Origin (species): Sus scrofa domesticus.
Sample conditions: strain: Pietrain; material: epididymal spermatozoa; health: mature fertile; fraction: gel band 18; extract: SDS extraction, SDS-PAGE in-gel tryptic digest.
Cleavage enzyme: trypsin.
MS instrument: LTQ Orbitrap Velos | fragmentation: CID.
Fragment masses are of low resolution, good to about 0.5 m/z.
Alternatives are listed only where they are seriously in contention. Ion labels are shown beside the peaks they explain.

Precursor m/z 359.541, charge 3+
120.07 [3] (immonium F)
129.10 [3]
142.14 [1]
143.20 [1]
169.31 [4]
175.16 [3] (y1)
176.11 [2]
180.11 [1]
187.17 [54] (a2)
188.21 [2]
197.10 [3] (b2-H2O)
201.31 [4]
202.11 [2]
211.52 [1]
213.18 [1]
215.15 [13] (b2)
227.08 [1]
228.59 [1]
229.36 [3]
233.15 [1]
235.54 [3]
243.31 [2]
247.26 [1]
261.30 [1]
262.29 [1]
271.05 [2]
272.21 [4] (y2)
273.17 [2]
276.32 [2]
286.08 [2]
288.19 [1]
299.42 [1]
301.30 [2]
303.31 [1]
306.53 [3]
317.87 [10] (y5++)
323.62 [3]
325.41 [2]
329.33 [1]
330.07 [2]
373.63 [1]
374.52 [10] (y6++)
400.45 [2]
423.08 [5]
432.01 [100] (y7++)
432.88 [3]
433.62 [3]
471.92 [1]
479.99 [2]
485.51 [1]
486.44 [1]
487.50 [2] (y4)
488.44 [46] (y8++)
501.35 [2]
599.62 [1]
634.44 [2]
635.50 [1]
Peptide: TLDIFKSPR, probability 0.99
PTMs: none | Calculated mass: 1075.6026 Da | Matched intensity: 74% | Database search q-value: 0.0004 | Neutral mass: 1075.601 Da